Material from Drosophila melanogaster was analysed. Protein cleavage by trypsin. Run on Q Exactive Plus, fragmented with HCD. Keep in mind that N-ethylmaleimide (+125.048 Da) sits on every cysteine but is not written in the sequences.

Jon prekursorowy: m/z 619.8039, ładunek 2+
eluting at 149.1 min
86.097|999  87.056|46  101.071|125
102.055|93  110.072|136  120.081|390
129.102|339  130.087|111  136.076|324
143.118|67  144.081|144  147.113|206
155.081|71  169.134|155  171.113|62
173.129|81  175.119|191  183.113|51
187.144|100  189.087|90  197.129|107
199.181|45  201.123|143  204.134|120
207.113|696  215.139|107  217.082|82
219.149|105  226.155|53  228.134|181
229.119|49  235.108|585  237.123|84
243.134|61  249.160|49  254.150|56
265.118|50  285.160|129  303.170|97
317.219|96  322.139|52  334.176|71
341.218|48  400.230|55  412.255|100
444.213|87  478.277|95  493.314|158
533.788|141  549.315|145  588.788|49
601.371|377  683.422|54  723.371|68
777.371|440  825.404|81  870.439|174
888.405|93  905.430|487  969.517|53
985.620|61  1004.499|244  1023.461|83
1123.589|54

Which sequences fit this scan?
SFVQCAGFVR
Conf.: very strong, 99%
Runners-up: n/a

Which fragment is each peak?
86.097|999[unknown]  87.056|46[unknown]  101.071|125[imm(Q)]
102.055|93[unknown]  110.072|136[unknown]  120.081|390[imm(F)]
129.102|339[unknown]  130.087|111[unknown]  136.076|324[unknown]
143.118|67[unknown]  144.081|144[unknown]  147.113|206[unknown]
155.081|71[unknown]  169.134|155[unknown]  171.113|62[unknown]
173.129|81[unknown]  175.119|191[y1]  183.113|51[unknown]
187.144|100[unknown]  189.087|90[unknown]  197.129|107[unknown]
199.181|45[unknown]  201.123|143[unknown]  204.134|120[unknown]
207.113|696[a2]  215.139|107[unknown]  217.082|82[unknown]
219.149|105[unknown]  226.155|53[unknown]  228.134|181[unknown]
229.119|49[unknown]  235.108|585[b2]  237.123|84[unknown]
243.134|61[unknown]  249.160|49[unknown]  254.150|56[unknown]
265.118|50[unknown]  285.160|129[unknown]  303.170|97[unknown]
317.219|96[unknown]  322.139|52[unknown]  334.176|71[b3]
341.218|48[unknown]  400.230|55[unknown]  412.255|100[unknown]
444.213|87[unknown]  478.277|95[y4]  493.314|158[unknown]
533.788|141[unknown]  549.315|145[y5]  588.788|49[unknown]
601.371|377[unknown]  683.422|54[unknown]  723.371|68[unknown]
777.371|440[y6]  825.404|81[unknown]  870.439|174[unknown]
888.405|93[y7-NH3]  905.430|487[y7]  969.517|53[unknown]
985.620|61[unknown]  1004.499|244[y8]  1023.461|83[unknown]
1123.589|54[unknown]

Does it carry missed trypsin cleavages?
There are none.